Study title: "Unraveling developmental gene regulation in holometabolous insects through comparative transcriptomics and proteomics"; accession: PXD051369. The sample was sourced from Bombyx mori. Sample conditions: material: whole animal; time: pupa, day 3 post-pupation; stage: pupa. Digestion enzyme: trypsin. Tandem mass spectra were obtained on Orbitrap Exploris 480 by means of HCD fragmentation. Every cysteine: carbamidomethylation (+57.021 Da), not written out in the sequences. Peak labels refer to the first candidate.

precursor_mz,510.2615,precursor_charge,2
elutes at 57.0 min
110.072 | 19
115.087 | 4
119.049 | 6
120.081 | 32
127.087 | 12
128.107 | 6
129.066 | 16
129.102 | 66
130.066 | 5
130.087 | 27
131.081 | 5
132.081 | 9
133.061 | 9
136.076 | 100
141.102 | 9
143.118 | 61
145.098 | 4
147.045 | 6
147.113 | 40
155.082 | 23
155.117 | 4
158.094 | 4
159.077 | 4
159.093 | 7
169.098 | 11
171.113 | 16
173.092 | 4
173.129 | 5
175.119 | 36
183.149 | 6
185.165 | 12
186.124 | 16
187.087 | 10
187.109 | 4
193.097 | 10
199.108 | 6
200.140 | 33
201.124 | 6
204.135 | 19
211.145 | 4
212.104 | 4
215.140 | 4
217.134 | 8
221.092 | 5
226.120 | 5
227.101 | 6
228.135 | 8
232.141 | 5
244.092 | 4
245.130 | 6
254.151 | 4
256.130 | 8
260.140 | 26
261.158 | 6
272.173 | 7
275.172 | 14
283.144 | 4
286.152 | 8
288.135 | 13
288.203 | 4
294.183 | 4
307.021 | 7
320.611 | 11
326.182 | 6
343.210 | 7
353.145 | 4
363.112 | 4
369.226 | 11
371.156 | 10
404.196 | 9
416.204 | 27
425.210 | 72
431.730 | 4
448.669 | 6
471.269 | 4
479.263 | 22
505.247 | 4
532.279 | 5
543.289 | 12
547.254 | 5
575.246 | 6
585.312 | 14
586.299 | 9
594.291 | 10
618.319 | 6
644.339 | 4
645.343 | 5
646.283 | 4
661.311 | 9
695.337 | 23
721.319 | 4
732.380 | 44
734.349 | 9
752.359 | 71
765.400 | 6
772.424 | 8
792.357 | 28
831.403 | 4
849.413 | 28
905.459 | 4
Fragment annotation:
147.113  y1
204.135  y2
275.172  y3
479.263  y5
594.291  y6
695.337  y7
752.359  y8
849.413  y9
425.210  y9²⁺
171.113  b2
129.102  y1-H2O
130.087  y1-NH3
186.124  y2-H2O
187.109  y2-NH3
734.349  y8-H2O
831.403  y9-H2O
416.204  y9-H2O²⁺
143.118  a2
256.130  internal PGT
371.156  internal PGTD
575.246  internal PGTDGF
120.081  imm(F)
Proposed sequence: GLPGTDGFAGK
Confidence: confident, 99%
Calculated mass: 1018.5084 Da
Precursor error: +0.1 ppm
Explained intensity: 43%
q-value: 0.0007
Protein's organism: Bombyx mori
Residues the ladder does not order: G1-L2, G7-F8